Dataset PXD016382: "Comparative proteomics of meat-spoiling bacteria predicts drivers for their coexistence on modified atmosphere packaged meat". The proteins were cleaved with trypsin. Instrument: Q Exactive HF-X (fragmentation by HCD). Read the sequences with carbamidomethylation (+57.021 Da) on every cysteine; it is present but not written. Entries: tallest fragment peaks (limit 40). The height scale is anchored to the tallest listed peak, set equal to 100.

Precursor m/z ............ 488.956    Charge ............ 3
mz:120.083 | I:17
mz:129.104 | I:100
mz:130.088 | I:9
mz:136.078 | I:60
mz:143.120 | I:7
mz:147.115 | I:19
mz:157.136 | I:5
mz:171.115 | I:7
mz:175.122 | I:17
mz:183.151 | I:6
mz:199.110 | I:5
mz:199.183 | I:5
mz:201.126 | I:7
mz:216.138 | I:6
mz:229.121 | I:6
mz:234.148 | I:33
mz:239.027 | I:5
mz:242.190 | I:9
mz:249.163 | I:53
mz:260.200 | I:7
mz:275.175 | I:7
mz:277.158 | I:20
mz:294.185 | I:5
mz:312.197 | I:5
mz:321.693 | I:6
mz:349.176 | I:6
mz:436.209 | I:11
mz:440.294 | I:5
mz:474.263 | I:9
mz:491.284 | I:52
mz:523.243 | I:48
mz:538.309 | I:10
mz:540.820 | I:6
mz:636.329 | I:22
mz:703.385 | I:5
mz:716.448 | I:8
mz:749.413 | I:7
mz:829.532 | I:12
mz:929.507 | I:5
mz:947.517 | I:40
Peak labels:
- 147.115: y1
- 234.148: y2
- 349.176: y3
- 436.209: y4
- 523.243: y5
- 636.329: y6
- 749.413: y7
- 947.517: y9
- 474.263: y9++
- 538.309: y10++
- 277.158: b2
- 716.448: b6
- 829.532: b7
- 129.104: y1-H2O
- 130.088: y1-NH3
- 216.138: y2-H2O
- 929.507: y9-H2O
- 249.163: a2
- 171.115: internal PT-CO
- 199.110: internal PT
- 201.126: internal LS
- 242.190: internal IK
- 294.185: internal PTL-H2O
- 312.197: internal PTL
- 440.294: internal IKPT
- 136.078: immonium Y
Best candidate: LYIKPTLLSSDSK [0.99]
PTMs: none
Chemical formula: C67H113N15O21
Matched intensity: 78%
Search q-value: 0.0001
Precursor neutral mass: 1463.846 Da